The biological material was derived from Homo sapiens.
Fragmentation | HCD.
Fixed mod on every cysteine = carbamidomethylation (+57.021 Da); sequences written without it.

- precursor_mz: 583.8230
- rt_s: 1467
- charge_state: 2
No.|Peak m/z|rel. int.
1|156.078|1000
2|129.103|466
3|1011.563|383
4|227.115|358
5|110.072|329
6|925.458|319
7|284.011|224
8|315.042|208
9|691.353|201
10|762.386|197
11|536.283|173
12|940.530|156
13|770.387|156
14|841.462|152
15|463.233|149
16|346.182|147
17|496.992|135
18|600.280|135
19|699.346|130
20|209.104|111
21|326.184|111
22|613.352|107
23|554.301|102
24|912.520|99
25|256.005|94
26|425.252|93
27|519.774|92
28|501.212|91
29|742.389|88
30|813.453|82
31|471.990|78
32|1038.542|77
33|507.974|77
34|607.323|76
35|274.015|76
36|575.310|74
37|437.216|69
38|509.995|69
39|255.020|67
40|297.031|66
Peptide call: KLYAHEVVAH
How sure: 99%
Mods: none | Chemical formula: C54H83N15O14 | Monoisotopic mass: 1165.6244 Da | Matched intensity: 67% | Source protein: Acyl-CoA dehydrogenase family member 11 (ACAD11, Q709F0) | Protein positions: 663-672 | Organism: Homo sapiens | Residues the ladder does not order: none
Fragment annotation:
imm H: 110.072
y1: 156.078
y2-H2O: 209.104
y2: 227.115
y3: 326.184
y6 2+: 346.182
y4: 425.252
int. AHEV: 437.216
y8 2+: 463.233
int. YAHE: 501.212
y9 2+: 519.774
y5-H2O: 536.283
y5: 554.301
precursor-NH3 2+: 575.310
b5: 613.352
y6: 691.353
b6: 742.389
y7: 762.386
b7: 841.462
y8: 925.458
b8: 940.530
b9: 1011.563
y9: 1038.542